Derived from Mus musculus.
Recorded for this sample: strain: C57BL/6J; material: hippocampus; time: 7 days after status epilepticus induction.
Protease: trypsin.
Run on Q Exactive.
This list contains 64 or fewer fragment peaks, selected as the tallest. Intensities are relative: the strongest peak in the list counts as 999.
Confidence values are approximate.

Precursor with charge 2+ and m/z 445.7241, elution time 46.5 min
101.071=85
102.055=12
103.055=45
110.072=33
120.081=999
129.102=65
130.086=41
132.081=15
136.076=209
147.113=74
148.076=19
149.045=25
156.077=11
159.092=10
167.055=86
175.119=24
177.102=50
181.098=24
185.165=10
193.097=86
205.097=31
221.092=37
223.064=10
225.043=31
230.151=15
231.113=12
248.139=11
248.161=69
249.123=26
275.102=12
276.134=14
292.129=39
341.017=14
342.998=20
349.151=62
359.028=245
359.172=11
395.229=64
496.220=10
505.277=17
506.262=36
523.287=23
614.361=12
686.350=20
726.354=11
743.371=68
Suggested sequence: FGYQFTK
Probability: 0.99
Molecular formula: C44H59N9O11; Precursor error: +0.3 ppm; Intensity explained: 76%; From protein: Tropomodulin-2 (Tmod2, Q9JKK7); Neutral mass: 889.434 Da; Order taken from the database: none
Interpreted peaks: y1 147.113, y2 248.161, y3 395.229, y4 523.287, y5 686.350, y6 743.371, b2 205.097, b4 496.220, y1-H2O 129.102, y1-NH3 130.086, y2-H2O 230.151, y4-H2O 505.277, y4-NH3 506.262, a2 177.102, int GY-CO 193.097, int GY 221.092, int FT-H2O 231.113, int QF-CO 248.139, int FT 249.123, int QF 276.134, int YQ 292.129, int GYQ 349.151, imm. Q 101.071, imm. F 120.081, imm. Y 136.076